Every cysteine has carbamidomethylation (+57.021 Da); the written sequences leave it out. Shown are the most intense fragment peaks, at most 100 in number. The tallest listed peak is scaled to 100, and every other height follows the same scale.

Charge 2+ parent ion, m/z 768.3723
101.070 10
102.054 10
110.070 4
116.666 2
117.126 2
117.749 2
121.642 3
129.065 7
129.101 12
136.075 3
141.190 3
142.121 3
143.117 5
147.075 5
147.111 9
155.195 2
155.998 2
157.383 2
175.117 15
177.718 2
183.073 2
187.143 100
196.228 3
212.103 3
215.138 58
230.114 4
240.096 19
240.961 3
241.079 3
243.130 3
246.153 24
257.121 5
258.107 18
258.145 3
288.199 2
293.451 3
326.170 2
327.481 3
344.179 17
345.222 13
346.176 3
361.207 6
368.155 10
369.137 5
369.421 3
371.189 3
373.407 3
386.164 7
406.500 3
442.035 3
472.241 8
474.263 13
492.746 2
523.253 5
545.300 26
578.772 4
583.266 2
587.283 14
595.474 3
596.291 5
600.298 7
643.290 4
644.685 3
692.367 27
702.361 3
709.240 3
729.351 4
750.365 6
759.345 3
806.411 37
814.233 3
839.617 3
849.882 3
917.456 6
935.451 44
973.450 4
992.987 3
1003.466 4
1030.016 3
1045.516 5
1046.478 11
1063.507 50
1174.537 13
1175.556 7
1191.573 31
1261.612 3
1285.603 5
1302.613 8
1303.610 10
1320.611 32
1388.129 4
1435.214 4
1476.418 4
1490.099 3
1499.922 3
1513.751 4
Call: TLEQQENFAEVAR isolated at M+1 (0.90)
Mods: none; Formula: C65H103N19O24; Monoisotopic mass: 1533.7423 Da; Explained intensity: 75%; Protein's organism: Homo sapiens; Observed mass: 1534.730 Da (M+1 peak); Residues the ladder does not order: T1-L2
Annotated peaks:
101.070	immonium Q
102.054	immonium E
175.117	y1
187.143	a2
215.138	b2
230.114	int EQ-CO
240.096	int EQ-H2O
243.130	int LE
246.153	y2
257.121	int QQ
258.107	int EQ
326.170	b3-H2O
344.179	b3
345.222	y3
368.155	int EQQ-H2O
371.189	int LEQ
386.164	int EQQ
472.241	b4
474.263	y4
523.253	y9-H2O++
545.300	y5
583.266	b5-NH3
587.283	y10-H2O++
596.291	y10++
600.298	b5
692.367	y6
806.411	y7
935.451	y8
1046.478	y9-NH3
1063.507	y9
1174.537	y10-NH3
1191.573	y10
1302.613	y11-H2O
1303.610	y11-H2O 13C
1320.611	y11

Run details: Organism(s): Homo sapiens. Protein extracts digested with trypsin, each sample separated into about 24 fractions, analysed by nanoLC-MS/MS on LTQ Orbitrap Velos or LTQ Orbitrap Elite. Protease for the digest: trypsin. Frag. method: HCD.